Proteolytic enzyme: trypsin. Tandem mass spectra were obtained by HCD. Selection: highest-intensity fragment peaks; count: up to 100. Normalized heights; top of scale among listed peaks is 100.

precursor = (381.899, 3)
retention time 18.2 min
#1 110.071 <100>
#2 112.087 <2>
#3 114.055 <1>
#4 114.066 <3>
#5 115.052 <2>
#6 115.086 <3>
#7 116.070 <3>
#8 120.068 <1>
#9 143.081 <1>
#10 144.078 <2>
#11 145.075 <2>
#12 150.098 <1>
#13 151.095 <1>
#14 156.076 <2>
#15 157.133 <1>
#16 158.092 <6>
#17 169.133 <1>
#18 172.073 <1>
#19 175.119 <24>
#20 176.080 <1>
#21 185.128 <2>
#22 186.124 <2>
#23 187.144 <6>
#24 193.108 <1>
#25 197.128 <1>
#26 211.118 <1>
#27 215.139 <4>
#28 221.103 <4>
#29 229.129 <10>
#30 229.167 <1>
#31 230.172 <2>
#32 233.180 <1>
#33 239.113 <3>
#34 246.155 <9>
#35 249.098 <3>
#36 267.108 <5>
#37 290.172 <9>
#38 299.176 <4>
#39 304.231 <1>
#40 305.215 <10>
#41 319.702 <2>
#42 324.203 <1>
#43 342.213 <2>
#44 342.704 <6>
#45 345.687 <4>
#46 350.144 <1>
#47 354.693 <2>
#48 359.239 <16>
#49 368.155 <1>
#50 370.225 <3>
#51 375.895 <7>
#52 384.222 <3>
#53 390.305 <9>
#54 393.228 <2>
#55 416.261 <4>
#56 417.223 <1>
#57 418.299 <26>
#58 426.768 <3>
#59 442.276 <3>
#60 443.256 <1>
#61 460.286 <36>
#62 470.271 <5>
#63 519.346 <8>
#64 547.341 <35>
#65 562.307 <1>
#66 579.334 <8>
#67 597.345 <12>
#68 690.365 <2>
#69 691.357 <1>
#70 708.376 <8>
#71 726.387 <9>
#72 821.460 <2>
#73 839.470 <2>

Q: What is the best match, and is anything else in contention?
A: [+304.2071]-LEHTLAR
Match confidence: high

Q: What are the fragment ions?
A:
ion	m/z
y1	175.119
y2	246.155
y3	359.239
y4	460.286
y5	597.345
y5^2	299.176
y6	726.387
b1	418.299
b2	547.341
b3^2	342.704
b4^2	393.228
y1-17	158.092
y2-17	229.129
y3-17	342.213
y4-18	442.276
y4-17	443.256
y5-18	579.334
y5-18^2	290.172
y6-18	708.376
y6-18^2	354.693
b4-18^2	384.222
a1	390.305
a2	519.346
prec-18^3	375.895
internal-LA-28	157.133
internal-LA	185.128
internal-TL-28	187.144
internal-TL-18	197.128
internal-HT-28	211.118
internal-TL	215.139
internal-HT-18	221.103
internal-HT	239.113
internal-EH-18	249.098
internal-EH	267.108
internal-EHT-18	350.144
internal-EHT	368.155
immonium H	110.071
immonium R-17	112.087
cleaved tag	305.215

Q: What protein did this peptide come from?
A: Calcium-transporting ATPase type 2C member 1 (ATP2C1, P98194), residues 147 to 153.